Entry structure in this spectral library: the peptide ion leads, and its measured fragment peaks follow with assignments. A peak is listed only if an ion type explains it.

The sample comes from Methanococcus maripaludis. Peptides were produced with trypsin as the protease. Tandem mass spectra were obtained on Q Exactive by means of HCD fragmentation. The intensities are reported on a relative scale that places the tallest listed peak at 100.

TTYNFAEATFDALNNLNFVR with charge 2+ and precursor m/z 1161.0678
m/z 175.119, intensità 43 [y1]
m/z 185.093, intensità 11 [b2-H2O]
m/z 203.103, intensità 13 [b2]
m/z 234.124, intensità 10 [NF-CO internal]
m/z 262.119, intensità 21 [NF internal]
m/z 274.188, intensità 12 [y2]
m/z 278.114, intensità 34 [YN internal]
m/z 333.156, intensità 11 [NFA internal]
m/z 348.156, intensità 24 [b3-H2O]
m/z 421.257, intensità 29 [y3]
m/z 425.184, intensità 17 [YNF internal]
m/z 462.199, intensità 15 [b4-H2O]
m/z 480.209, intensità 16 [b4]
m/z 535.299, intensità 26 [y4]
m/z 609.269, intensità 9 [b5-H2O]
m/z 610.253, intensità 9 [b5-NH3]
m/z 627.278, intensità 19 [b5]
m/z 648.385, intensità 16 [y5]
m/z 680.304, intensità 9 [b6-H2O]
m/z 681.291, intensità 9 [b6-NH3]
m/z 698.316, intensità 8 [b6]
m/z 762.429, intensità 20 [y6]
m/z 876.471, intensità 39 [y7]
m/z 989.556, intensità 40 [y8]
m/z 1060.592, intensità 95 [y9]
m/z 1158.592, intensità 11 [y10-NH3]
m/z 1175.620, intensità 100 [y10]
m/z 1305.671, intensità 8 [y11-NH3]
m/z 1322.688, intensità 80 [y11]
m/z 1406.717, intensità 10 [y12-NH3]
m/z 1423.736, intensità 82 [y12]
m/z 1476.760, intensità 9 [y13-H2O]
m/z 1477.755, intensità 12 [y13-NH3]
m/z 1494.773, intensità 73 [y13]
m/z 1605.794, intensità 17 [y14-H2O]
m/z 1606.800, intensità 19 [y14-NH3]
m/z 1623.815, intensità 51 [y14]
m/z 1694.853, intensità 48 [y15]
m/z 1841.927, intensità 16 [y16]
Confidence: very high

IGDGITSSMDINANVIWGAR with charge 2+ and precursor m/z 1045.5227
m/z 159.092, intensità 27 [imm(W)]
m/z 171.113, intensità 20 [b2]
m/z 175.120, intensità 73 [y1]
m/z 201.124, intensità 14 [DI-CO internal]
m/z 229.119, intensità 11 [DI internal]
m/z 286.139, intensità 22 [b3]
m/z 303.178, intensità 30 [y3]
m/z 315.167, intensità 40 [a4]
m/z 343.162, intensità 38 [b4]
m/z 489.259, intensità 44 [y4]
m/z 602.343, intensità 33 [y5]
m/z 815.456, intensità 19 [y7]
m/z 886.492, intensità 30 [y8]
m/z 977.431, intensità 14 [b10]
m/z 983.509, intensità 12 [y9-NH3]
m/z 1000.537, intensità 63 [y9]
m/z 1113.625, intensità 40 [y10]
m/z 1228.645, intensità 58 [y11]
m/z 1359.699, intensità 36 [y12]
m/z 1446.720, intensità 64 [y13]
m/z 1533.752, intensità 73 [y14]
m/z 1634.801, intensità 100 [y15]
Confidence: very high

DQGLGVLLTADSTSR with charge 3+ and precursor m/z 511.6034
m/z 145.097, intensità 25 [TA-CO internal]
m/z 173.092, intensità 12 [TA internal]
m/z 175.119, intensità 27 [y1]
m/z 226.083, intensità 9 [b2-H2O]
m/z 227.067, intensità 14 [b2-NH3]
m/z 228.135, intensità 16 [GLG internal]
m/z 244.093, intensità 23 [b2]
m/z 270.182, intensità 12 [LGV internal]
m/z 301.115, intensità 29 [b3]
m/z 327.202, intensità 9 [GLGV internal]
m/z 363.198, intensità 9 [y3]
m/z 369.176, intensità 8 [y7++]
m/z 416.712, intensità 9 [y8-H2O++]
m/z 450.231, intensità 67 [y4]
m/z 473.254, intensità 10 [y9-H2O++]
m/z 542.294, intensità 8 [a6]
m/z 547.248, intensità 10 [y5-H2O]
m/z 552.277, intensità 8 [b6-H2O]
m/z 553.266, intensità 13 [b6-NH3]
m/z 565.259, intensità 86 [y5]
m/z 570.289, intensità 20 [b6]
m/z 636.296, intensità 83 [y6]
m/z 665.364, intensità 12 [b7-H2O]
m/z 683.373, intensità 16 [b7]
m/z 719.330, intensità 8 [y7-H2O]
m/z 737.343, intensità 100 [y7]
m/z 832.415, intensità 21 [y8-H2O]
m/z 850.424, intensità 26 [y8]
m/z 945.502, intensità 13 [y9-H2O]
Confidence: very high

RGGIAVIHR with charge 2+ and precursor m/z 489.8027
m/z 72.082, intensità 6 [imm(V)]
m/z 86.097, intensità 12 [imm(L/I)]
m/z 110.072, intensità 39 [imm(H)]
m/z 112.087, intensità 10 [imm(R-NH3)]
m/z 157.109, intensità 14 [y1-H2O]
m/z 158.093, intensità 8 [y1-NH3]
m/z 175.119, intensità 87 [y1]
m/z 197.104, intensità 2 [b2-NH3]
m/z 228.135, intensità 2 [GGI internal]
m/z 295.152, intensità 10 [y2-NH3]
m/z 312.178, intensità 3 [y2]
m/z 402.747, intensità 6 [b8++]
m/z 408.235, intensità 2 [y3-NH3]
m/z 425.262, intensità 3 [y3]
m/z 438.246, intensità 2 [b5-NH3]
m/z 455.273, intensità 4 [b5]
m/z 480.797, intensità 8 [prec-H2O++]
m/z 481.289, intensità 100 [prec-NH3++]
m/z 524.333, intensità 4 [y4]
m/z 526.347, intensità 6 [a6]
m/z 537.315, intensità 5 [b6-NH3]
m/z 554.342, intensità 14 [b6]
m/z 595.369, intensità 7 [y5]
m/z 639.431, intensità 16 [a7]
m/z 650.398, intensità 7 [b7-NH3]
m/z 667.426, intensità 27 [b7]
m/z 765.476, intensità 5 [y7]
m/z 776.490, intensità 14 [a8]
m/z 787.459, intensità 4 [b8-NH3]
m/z 804.487, intensità 23 [b8]
m/z 822.494, intensità 16 [y8]
Confidence: very high

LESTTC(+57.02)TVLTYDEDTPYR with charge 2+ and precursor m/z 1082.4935
m/z 175.120, intensità 12 [y1]
m/z 215.140, intensità 16 [a2]
m/z 243.135, intensità 21 [b2]
m/z 262.086, intensità 5 [TC(+57.02) internal]
m/z 312.156, intensità 6 [b3-H2O]
m/z 330.166, intensità 6 [b3]
m/z 413.205, intensità 7 [b4-H2O]
m/z 418.210, intensità 7 [y3-NH3]
m/z 435.236, intensità 24 [y3]
m/z 462.205, intensità 3 [TC(+57.02)TV internal]
m/z 514.253, intensità 7 [b5-H2O]
m/z 536.284, intensità 49 [y4]
m/z 651.312, intensità 9 [y5]
m/z 775.330, intensità 4 [b7-H2O]
m/z 780.354, intensità 23 [y6]
m/z 874.399, intensità 5 [b8-H2O]
m/z 895.381, intensità 23 [y7]
m/z 1058.445, intensità 44 [y8]
m/z 1141.476, intensità 4 [y9-H2O]
m/z 1159.493, intensità 79 [y9]
m/z 1254.564, intensità 5 [y10-H2O]
m/z 1272.578, intensità 100 [y10]
m/z 1371.647, intensità 38 [y11]
m/z 1472.694, intensità 38 [y12]
m/z 1615.704, intensità 3 [y13-NH3]
m/z 1632.726, intensità 35 [y13]
m/z 1733.773, intensità 20 [y14]
m/z 1834.813, intensità 4 [y15]
m/z 1921.848, intensità 6 [y16]
Confidence: very high